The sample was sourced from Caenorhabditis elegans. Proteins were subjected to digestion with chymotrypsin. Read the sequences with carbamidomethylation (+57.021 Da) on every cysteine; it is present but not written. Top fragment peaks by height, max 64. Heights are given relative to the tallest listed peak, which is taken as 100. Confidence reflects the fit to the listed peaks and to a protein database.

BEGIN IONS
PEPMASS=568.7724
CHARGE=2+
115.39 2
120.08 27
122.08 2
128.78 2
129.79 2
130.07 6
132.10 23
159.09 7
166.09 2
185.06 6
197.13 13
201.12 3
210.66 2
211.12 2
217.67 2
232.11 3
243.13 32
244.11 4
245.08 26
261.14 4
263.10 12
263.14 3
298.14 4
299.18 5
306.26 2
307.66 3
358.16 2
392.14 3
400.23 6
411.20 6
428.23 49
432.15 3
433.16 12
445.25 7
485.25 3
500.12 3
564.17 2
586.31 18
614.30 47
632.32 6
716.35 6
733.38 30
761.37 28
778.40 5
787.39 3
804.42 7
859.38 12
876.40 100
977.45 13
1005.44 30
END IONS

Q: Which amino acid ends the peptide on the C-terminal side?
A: Residue: leucine or isoleucine (L/I).

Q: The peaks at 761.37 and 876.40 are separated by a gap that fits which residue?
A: They sit 115.03 apart, and that matches aspartate (D) (residue mass 115.03).

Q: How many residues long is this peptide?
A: 9 residues in total.

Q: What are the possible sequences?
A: RAAEWFDEL
Conf.: confident, 99%

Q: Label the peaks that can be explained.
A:
- 876.40: b7
- 428.23: b4
- 614.30: b5
- 243.13: y2-H2O
- 733.38: a6
- 1005.44: b8
- 761.37: b6
- 120.08: Imm-F
- 245.08: int(DE)
- 132.10: y1
- 586.31: a5
- 977.45: a8
- 859.38: b7-NH3
- 263.10: int(FD)
- 159.09: Imm-W
- 400.23: a4
- 411.20: b4-NH3
- 299.18: b3
- 261.14: y2
- 307.66: b5²⁺
- 392.14: int(FDE)
- 358.16: y3-H2O
- 211.12: b2-NH3

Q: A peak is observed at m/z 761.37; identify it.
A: Ion b6 is the peak at m/z 761.37: the first 6 residues (RAAEWF), charge 1+.

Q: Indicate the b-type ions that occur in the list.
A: b3, b4, b5, b6, b7 and b8.

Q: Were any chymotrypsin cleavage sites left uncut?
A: 2 altogether: after W5 and F6.